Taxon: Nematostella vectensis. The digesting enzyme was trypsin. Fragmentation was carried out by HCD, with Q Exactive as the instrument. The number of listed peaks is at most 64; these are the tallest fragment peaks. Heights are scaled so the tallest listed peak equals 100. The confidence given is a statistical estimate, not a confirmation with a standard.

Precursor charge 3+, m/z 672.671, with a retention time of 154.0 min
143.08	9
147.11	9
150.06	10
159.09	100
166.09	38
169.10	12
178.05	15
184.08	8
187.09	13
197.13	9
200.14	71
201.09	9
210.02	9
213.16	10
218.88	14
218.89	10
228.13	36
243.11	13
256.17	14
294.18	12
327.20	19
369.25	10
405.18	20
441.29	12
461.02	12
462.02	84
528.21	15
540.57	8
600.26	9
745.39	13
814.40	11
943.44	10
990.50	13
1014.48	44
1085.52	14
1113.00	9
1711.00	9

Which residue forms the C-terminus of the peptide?
Lysine, symbol K.

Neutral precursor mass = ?
Applying (m/z − 1.00728) × 3 yields 2014.991 Da.

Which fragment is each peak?
y1	147.11
y2	294.18
y6	814.40
y7	943.44
y8	1014.48
y9	1085.52
b2	228.13
b6	745.39
a2	200.14
internal AA	143.08
internal AE	201.09
internal FEQ	405.18
W immonium	159.09

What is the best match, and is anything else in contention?
NIFEQIWAAEDYEIFK
Reliability: 99%
Not ruled out: nothing close

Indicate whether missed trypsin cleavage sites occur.
Count: 0.

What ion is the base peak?
m/z 159.09 is due to W immonium, that is, the immonium ion of tryptophan.

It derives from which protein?
Cilia- and flagella-associated protein 36 (NEMVEDRAFT_v1g212454, A7SHQ3), residues 94 to 109.

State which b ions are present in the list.
b2 and b6.